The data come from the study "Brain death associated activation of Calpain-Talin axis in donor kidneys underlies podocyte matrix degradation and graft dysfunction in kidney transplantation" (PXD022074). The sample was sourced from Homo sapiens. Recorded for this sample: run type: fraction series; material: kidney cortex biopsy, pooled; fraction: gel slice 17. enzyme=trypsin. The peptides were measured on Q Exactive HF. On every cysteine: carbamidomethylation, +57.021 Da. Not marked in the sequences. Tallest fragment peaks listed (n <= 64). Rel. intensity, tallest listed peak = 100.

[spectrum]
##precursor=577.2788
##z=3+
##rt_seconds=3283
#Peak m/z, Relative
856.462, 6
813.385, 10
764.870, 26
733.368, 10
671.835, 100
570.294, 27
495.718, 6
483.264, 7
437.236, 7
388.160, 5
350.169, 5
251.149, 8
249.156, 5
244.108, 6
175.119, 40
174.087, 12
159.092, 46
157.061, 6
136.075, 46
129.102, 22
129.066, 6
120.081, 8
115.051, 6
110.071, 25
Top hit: NSWGEPWGERGWLR
Estimated confidence: 0.90
Other contenders: none
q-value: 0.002 | Species: Homo sapiens | Neutral mass: 1728.815 Da
Fragment ions: {"y(1)": 175.119, "y(7) 2+": 437.236, "y(11) 2+": 671.835, "y(12) 2+": 764.870, "b(3)": 388.160, "y(9)-NH3 2+": 570.294, "a(2)": 174.087, "int(WG)": 244.108, "imm(W)": 159.092}